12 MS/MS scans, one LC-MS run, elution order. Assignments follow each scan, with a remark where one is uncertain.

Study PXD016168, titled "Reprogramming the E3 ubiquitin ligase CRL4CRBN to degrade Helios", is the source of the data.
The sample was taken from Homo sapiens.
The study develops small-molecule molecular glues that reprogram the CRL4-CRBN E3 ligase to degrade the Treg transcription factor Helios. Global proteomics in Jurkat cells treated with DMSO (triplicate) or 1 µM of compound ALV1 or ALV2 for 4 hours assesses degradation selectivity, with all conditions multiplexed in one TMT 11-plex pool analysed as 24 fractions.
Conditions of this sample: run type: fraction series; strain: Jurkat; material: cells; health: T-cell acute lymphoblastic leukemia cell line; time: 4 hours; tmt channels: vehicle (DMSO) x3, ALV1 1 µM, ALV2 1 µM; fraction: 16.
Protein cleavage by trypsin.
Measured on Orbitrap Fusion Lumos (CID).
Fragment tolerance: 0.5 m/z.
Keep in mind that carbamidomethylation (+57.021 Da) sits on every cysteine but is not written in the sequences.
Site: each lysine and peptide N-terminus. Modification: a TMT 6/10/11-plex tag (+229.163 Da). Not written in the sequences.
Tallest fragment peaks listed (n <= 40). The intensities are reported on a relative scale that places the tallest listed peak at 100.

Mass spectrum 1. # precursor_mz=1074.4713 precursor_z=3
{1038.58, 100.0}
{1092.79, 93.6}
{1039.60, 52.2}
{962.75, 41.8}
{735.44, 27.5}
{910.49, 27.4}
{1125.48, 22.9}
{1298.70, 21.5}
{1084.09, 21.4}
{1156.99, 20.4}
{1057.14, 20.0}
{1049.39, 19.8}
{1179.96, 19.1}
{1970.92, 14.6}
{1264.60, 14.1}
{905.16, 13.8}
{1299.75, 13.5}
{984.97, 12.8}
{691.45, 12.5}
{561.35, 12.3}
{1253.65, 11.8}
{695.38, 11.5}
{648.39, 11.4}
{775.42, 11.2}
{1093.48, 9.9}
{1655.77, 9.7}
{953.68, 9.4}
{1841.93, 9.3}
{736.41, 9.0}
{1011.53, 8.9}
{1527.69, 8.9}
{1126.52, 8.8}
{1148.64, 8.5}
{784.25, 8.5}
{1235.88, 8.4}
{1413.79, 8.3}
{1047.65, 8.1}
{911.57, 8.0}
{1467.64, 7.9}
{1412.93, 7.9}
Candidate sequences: {"QSSYSQQPYN(+0.98)NQGQQQNM(+15.99)ESSGSQGGR": "low", "QSSYSQQPYNN(+0.98)QGQQQNM(+15.99)ESSGSQGGR": "very low"}
Too few site-determining ions to place the modification firmly.
Fragment matches, taking the likeliest candidate: 561.35 -> y6 | 648.39 -> y7 | 735.44 -> y8 | 1011.53 -> y10 | 1125.48 -> y11 | 1253.65 -> y12 | 691.45 -> y13++ | 784.25 -> y15++ | 905.16 -> y17++ | 962.75 -> y18++ | 1092.79 -> y20++ | 695.38 -> b4 | 910.49 -> b6 | 1038.58 -> b7 | 1298.70 -> b9 | 1413.79 -> b10 | 1527.69 -> b11 | 1655.77 -> b12 | 984.97 -> b15++ | 1049.39 -> b16++ | 1179.96 -> b18++ | 953.68 -> y18-H2O++ | 736.41 -> y8 isotope | 911.57 -> b6 isotope | 1039.60 -> b7 isotope | 1126.52 -> y11 isotope | 1299.75 -> b9 isotope

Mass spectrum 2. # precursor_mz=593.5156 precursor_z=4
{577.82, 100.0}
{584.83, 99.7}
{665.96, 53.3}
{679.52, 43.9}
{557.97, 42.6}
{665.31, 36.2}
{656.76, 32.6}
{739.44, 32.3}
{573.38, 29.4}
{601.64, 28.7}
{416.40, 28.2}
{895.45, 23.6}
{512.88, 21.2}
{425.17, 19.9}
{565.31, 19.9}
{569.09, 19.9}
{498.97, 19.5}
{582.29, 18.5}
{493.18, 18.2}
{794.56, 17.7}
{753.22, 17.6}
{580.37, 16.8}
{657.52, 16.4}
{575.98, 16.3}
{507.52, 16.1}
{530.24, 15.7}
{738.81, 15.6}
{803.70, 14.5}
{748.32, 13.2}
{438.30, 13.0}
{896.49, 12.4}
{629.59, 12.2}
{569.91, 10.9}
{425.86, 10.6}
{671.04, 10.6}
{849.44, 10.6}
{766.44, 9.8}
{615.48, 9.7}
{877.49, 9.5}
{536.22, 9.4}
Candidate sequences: {"YGDGGST(+27.99)FQSTTGHCVHM(+15.99)R": "very low", "YGDGGS(+27.99)TFQSTTGHCVHM(+15.99)R": "very low"}
Too few site-determining ions to place the modification firmly.
Fragment matches, taking the likeliest candidate: 557.97 -> y9++ | 601.64 -> y10++ | 665.31 -> y11++ | 738.81 -> y12++ | 803.70 -> y13++ | 565.31 -> b3 | 766.44 -> b6 | 895.45 -> b7 | 629.59 -> b10++ | 748.32 -> b6-H2O | 877.49 -> b7-H2O | 679.52 -> b5 or b11++ | 896.49 -> b7 isotope

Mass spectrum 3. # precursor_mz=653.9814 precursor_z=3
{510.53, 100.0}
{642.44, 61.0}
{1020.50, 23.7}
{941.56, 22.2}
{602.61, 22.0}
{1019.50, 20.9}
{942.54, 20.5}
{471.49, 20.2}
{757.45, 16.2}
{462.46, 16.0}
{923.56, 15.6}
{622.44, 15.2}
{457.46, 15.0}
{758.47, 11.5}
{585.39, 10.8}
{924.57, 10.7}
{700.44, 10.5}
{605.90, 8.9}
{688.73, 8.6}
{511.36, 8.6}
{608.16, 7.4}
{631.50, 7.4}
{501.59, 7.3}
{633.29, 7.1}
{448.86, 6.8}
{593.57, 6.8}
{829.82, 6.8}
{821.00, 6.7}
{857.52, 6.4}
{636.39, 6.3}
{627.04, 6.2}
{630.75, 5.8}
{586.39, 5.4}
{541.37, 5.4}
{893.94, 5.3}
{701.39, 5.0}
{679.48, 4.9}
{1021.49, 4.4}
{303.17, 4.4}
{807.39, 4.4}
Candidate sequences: {"QVQN(+0.98)GPSPDEM(+15.99)DIQR": "high", "QVQ(+0.98)NGPSPDEM(+15.99)DIQR": "very low"}
Too few site-determining ions to place the modification firmly.
Elemental formula: C77[13C]4H131N22[15N]O31S
Fragment matches, taking the likeliest candidate: 303.17 -> y2 | 807.39 -> y6 | 1019.50 -> y8 | 510.53 -> y8++ | 602.61 -> y10++ | 630.75 -> y11++ | 688.73 -> y12++ | 457.46 -> b2 | 585.39 -> b3 | 700.44 -> b4 | 757.45 -> b5 | 941.56 -> b7 | 471.49 -> b7++ | 679.48 -> y12-H2O++ | 923.56 -> b7-H2O | 462.46 -> b7-H2O++ | 1020.50 -> b8-H2O | 586.39 -> b3 isotope | 701.39 -> b4 isotope | 924.57 -> b7-H2O isotope | 1021.49 -> b8-H2O isotope

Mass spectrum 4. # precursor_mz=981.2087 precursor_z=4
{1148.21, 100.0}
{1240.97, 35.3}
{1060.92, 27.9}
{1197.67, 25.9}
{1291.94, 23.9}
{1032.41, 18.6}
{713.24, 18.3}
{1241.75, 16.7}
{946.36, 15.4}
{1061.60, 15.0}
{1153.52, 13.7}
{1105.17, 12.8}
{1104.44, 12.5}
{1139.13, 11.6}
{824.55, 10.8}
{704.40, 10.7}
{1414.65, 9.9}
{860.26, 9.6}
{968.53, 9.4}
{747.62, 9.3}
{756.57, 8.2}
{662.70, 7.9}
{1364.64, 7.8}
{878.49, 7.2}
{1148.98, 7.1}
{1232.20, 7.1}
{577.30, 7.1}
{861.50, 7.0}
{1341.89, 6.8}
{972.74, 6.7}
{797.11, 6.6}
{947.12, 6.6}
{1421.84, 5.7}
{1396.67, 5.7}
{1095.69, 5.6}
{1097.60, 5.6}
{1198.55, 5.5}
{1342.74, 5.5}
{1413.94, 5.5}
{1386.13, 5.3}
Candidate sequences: {"ACTN(+0.98)GSGSMGSTTSVSSGTATAATHAAADLGSPSLQHSR": "very low"}
Fragment matches: 824.55 -> y7 | 968.53 -> y9 | 860.26 -> y17++ | 946.36 -> y19++ | 1032.41 -> y21++ | 1060.92 -> y22++ | 1104.44 -> y23++ | 1240.97 -> y26++ | 1341.89 -> y28++ | 1413.94 -> y30++ | 878.49 -> b7 | 1153.52 -> b10 | 577.30 -> b10++ | 1414.65 -> a13

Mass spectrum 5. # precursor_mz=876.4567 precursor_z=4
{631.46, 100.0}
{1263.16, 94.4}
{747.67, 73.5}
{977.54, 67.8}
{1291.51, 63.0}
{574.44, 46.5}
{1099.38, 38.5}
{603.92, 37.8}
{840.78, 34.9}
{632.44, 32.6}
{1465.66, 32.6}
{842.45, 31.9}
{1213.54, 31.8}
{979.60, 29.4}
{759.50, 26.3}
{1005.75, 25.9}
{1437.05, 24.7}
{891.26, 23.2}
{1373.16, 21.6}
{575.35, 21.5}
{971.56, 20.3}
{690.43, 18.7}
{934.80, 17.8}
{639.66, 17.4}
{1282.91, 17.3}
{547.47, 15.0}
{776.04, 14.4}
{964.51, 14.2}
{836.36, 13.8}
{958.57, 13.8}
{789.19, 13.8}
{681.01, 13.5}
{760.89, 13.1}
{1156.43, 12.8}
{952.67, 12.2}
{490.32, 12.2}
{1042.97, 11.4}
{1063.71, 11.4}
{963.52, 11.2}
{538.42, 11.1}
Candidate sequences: {"HGIILNSEIATN(+0.98)GETSDTLNNVGYQGPTK": "low", "HGIILN(+0.98)SEIATNGETSDTLNNVGYQGPTK": "very low"}
Too few site-determining ions to place the modification firmly.
Fragment matches, taking the likeliest candidate: 574.44 -> y3 | 631.46 -> y4 | 759.50 -> y5 | 979.60 -> y7 | 490.32 -> y7++ | 760.89 -> y12++ | 1005.75 -> y17++ | 964.51 -> b7 | 547.47 -> b8++ | 603.92 -> b9++ | 639.66 -> b10++ | 747.67 -> b12++ | 776.04 -> b13++ | 840.78 -> b14++ | 891.26 -> b15++ | 934.80 -> b16++ | 1042.97 -> b18++ | 1099.38 -> b19++ | 1156.43 -> b20++ | 1213.54 -> b21++ | 1291.51 -> b23++ | 1373.16 -> b24++ | 1437.05 -> b25++ | 1465.66 -> b26++ | 575.35 -> y3 isotope | 632.44 -> y4 isotope

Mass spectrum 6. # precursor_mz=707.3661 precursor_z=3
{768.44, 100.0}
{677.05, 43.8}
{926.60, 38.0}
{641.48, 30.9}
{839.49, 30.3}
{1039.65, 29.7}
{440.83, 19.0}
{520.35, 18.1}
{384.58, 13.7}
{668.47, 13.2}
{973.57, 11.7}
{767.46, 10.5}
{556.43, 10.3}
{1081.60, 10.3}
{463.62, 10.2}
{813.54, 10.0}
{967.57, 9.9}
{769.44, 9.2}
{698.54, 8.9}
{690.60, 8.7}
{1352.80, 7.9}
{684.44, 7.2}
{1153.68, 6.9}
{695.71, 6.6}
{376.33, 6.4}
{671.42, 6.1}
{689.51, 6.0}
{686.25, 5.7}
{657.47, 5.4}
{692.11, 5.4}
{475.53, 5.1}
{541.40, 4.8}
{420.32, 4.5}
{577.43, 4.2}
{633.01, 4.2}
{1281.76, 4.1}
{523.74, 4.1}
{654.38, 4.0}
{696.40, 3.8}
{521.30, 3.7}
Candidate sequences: {"QYYT(+27.99)LLNQAPDMLHR": "high"}
Elemental formula: C92[13C]4H147N24[15N]O27S
Fragment matches: 556.43 -> y4 | 671.42 -> y5 | 768.44 -> y6 | 839.49 -> y7 | 420.32 -> y7++ | 967.57 -> y8 | 1081.60 -> y9 | 541.40 -> y9++ | 684.44 -> b3 | 813.54 -> b4 | 926.60 -> b5 | 1039.65 -> b6 | 520.35 -> b6++ | 1153.68 -> b7 | 577.43 -> b7++ | 1281.76 -> b8 | 641.48 -> b8++ | 1352.80 -> b9 | 677.05 -> b9++ | 973.57 -> b14++ | 475.53 -> y8-H2O++ | 769.44 -> y6 isotope

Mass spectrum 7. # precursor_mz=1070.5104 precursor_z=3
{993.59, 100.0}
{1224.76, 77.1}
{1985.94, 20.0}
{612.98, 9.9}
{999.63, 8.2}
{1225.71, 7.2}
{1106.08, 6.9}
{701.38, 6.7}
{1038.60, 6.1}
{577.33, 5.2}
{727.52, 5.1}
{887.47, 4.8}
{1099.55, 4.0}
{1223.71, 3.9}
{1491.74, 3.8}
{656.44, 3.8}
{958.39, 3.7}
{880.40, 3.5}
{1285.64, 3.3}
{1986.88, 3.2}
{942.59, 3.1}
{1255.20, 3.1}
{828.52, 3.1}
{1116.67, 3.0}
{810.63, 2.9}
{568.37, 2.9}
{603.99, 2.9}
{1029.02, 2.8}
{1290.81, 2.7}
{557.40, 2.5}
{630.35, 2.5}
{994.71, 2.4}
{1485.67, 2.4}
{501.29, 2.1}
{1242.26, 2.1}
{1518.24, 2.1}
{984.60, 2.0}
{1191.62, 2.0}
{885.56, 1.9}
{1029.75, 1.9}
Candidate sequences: {"QAQVATGGGPGAPPGS(+27.99)QPDYSAAWAEYYR": "moderate"}
Fragment matches: 501.29 -> y3 | 630.35 -> y4 | 701.38 -> y5 | 887.47 -> y6 | 958.39 -> y7 | 1116.67 -> y9 | 1491.74 -> y12 | 1985.94 -> y17 | 993.59 -> y17++ | 1029.02 -> y18++ | 1106.08 -> y20++ | 1191.62 -> y23++ | 1242.26 -> y24++ | 557.40 -> b3 | 656.44 -> b4 | 727.52 -> b5 | 828.52 -> b6 | 885.56 -> b7 | 942.59 -> b8 | 999.63 -> b9 | 577.33 -> b11++ | 1224.76 -> b12 | 612.98 -> b12++ | 1255.20 -> b24++ | 1290.81 -> b25++ | 1518.24 -> b28++ | 1099.55 -> y9-NH3 | 984.60 -> y17-H2O++ | 1038.60 -> b20-H2O++ | 1225.71 -> b12 isotope | 1986.88 -> y17 isotope

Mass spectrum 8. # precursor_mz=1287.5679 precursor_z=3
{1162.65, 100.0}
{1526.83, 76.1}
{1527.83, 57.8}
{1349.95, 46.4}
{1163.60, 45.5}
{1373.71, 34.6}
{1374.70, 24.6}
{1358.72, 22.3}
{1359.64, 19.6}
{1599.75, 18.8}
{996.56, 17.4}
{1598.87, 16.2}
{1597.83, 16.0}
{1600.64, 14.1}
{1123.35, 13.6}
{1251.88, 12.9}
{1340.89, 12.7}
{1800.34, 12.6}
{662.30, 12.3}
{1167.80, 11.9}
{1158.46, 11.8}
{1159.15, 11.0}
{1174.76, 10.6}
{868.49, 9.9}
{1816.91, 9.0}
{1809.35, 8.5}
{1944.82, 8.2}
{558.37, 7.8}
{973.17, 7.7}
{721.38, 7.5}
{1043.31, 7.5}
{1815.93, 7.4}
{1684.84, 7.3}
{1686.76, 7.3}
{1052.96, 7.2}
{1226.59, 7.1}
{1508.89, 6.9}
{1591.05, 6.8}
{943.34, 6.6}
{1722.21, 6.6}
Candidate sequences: {"QAEYFQDDM(+15.99)PESEECASAPAPVPQSSTPFSSPQ picked at isotope +1": "very high"}
Elemental formula: C162[13C]4H244N39[15N]O62S2
Fragment matches: 662.30 -> y6 | 1162.65 -> y11 | 1358.72 -> y13 | 1526.83 -> y15 | 1597.83 -> y16 | 1684.84 -> y17 | 558.37 -> b3 | 721.38 -> b4 | 868.49 -> b5 | 996.56 -> b6 | 1226.59 -> b8 | 1373.71 -> b9 | 1599.75 -> b11 | 1686.76 -> b12 | 1815.93 -> b13 | 1944.82 -> b14 | 973.17 -> b14++ | 1052.96 -> b15++ | 1167.80 -> b18++ | 1251.88 -> b20++ | 1349.95 -> b22++ | 1722.21 -> b29++ | 1508.89 -> y15-H2O | 1158.46 -> b18-H2O++ | 1340.89 -> b22-H2O++ | 1163.60 -> y11 isotope | 1359.64 -> y13 isotope | 1374.70 -> b9 isotope | 1527.83 -> y15 isotope | 1598.87 -> y16 isotope | 1600.64 -> b11 isotope | 1816.91 -> b13 isotope

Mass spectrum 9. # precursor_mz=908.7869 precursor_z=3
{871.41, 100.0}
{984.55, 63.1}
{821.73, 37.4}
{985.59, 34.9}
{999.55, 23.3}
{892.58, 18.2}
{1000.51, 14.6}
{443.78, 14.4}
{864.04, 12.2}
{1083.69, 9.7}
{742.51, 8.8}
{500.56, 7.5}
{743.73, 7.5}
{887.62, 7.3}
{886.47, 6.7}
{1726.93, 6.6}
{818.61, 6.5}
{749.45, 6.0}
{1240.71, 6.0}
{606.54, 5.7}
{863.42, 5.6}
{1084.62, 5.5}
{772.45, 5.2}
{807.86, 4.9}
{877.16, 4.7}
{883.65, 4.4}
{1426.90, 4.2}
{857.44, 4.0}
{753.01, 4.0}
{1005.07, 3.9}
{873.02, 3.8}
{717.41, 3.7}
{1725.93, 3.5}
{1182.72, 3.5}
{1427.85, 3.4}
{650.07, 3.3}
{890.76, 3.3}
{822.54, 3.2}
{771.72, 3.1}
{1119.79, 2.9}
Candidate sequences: {"FNEEHIPDSPFVVPVAS(+27.99)PSGDAR": "very low", "FNEEHIPDSPFVVPVASPS(+27.99)GDAR": "very low"}
Too few site-determining ions to place the modification firmly.
Fragment matches, taking the likeliest candidate: 717.41 -> y7 | 887.62 -> y9 | 984.55 -> y10 | 1083.69 -> y11 | 1182.72 -> y12 | 1426.90 -> y14 | 1725.93 -> y17 | 863.42 -> y17++ | 749.45 -> b4 | 886.47 -> b5 | 443.78 -> b5++ | 999.55 -> b6 | 500.56 -> b6++ | 606.54 -> b8++ | 650.07 -> b9++ | 821.73 -> b12++ | 871.41 -> b13++ | 985.59 -> y10 isotope | 1000.51 -> b6 isotope | 1084.62 -> y11 isotope | 1427.85 -> y14 isotope

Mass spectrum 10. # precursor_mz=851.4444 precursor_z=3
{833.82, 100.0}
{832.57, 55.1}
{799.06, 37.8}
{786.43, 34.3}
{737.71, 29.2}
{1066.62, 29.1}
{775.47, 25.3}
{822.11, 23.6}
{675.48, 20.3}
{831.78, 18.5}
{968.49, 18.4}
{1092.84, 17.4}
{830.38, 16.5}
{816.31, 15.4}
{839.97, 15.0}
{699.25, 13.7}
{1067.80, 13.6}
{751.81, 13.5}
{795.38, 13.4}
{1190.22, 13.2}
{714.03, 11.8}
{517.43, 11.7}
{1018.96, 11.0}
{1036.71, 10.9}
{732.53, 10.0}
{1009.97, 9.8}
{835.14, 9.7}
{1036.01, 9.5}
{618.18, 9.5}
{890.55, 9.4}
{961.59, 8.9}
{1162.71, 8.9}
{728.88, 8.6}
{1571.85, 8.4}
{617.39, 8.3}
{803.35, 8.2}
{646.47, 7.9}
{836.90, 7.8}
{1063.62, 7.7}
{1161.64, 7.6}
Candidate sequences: {"S(+27.99)TVLTPMFVETQASQGTLQTR": "very low", "ST(+27.99)VLTPMFVETQASQGTLQTR": "very low", "STVLT(+27.99)PMFVETQASQGTLQTR": "very low"}
Too few site-determining ions to place the modification firmly.
Fragment matches, taking the likeliest candidate: 517.43 -> y4 | 675.48 -> y6 | 803.35 -> y7 | 890.55 -> y8 | 961.59 -> y9 | 732.53 -> b11++ | 968.49 -> b16++ | 1018.96 -> b17++ | 786.43 -> y7-NH3 | 839.97 -> y15-H2O++

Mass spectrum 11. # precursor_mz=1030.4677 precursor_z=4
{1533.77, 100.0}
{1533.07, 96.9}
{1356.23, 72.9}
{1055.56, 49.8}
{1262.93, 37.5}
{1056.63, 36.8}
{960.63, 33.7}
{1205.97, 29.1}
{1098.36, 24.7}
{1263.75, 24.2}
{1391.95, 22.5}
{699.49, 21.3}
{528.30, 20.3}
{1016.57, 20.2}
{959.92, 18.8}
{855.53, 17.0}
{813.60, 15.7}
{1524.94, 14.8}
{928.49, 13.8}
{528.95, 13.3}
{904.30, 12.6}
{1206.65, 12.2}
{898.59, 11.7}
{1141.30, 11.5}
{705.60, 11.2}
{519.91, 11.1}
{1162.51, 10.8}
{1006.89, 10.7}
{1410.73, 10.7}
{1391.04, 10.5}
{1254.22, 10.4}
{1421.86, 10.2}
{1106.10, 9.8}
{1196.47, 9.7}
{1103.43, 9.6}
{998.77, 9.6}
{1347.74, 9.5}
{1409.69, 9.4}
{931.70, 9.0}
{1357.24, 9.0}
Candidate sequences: {"DAPWNNQPDAAWNSQFEGPWNSQHEQPPWGGGQ(+0.98)R": "low", "DAPWNNQPDAAWNSQFEGPWN(+0.98)SQHEQPPWGGGQR": "very low", "DAPWNNQPDAAWNSQFEGPWNSQHEQ(+0.98)PPWGGGQR": "very low", "DAPWNNQPDAAWNSQFEGPWNSQ(+0.98)HEQPPWGGGQR": "very low"}
Too few site-determining ions to place the modification firmly.
Fragment matches, taking the likeliest candidate: 855.53 -> y8 | 931.70 -> y16++ | 959.92 -> y17++ | 1098.36 -> y19++ | 1162.51 -> y20++ | 1205.97 -> y21++ | 1262.93 -> y22++ | 904.30 -> y23+++ | 1391.04 -> y24++ | 1533.07 -> y27++ | 1141.30 -> y30+++ | 699.49 -> b4 | 813.60 -> b5 | 1055.56 -> b7 | 1409.69 -> b11 | 705.60 -> b11++ | 1056.63 -> b7 isotope

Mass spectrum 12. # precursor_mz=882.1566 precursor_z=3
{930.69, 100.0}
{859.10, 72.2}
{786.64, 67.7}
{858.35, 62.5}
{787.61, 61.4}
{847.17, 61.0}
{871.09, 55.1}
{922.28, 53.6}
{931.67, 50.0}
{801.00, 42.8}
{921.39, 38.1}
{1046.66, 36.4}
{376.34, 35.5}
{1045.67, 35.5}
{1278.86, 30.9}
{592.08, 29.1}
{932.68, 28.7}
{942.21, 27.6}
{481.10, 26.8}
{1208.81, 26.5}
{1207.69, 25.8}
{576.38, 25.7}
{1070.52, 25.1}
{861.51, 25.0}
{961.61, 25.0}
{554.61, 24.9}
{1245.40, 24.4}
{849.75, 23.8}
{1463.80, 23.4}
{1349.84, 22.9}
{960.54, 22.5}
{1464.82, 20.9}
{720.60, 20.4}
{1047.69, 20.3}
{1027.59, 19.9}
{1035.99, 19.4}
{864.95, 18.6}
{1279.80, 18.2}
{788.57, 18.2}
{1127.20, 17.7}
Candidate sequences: {"FIQENVFVAANHN(+0.98)GSPLSIK": "low", "FIQEN(+0.98)VFVAANHNGSPLSIK": "very low"}
Too few site-determining ions to place the modification firmly.
Fragment matches, taking the likeliest candidate: 376.34 -> y1 | 576.38 -> y3 | 786.64 -> y5 | 930.69 -> y7 | 1045.67 -> y8 | 592.08 -> y9++ | 861.51 -> b5 | 960.54 -> b6 | 858.35 -> b13++ | 1027.59 -> y8-H2O | 931.67 -> y7 isotope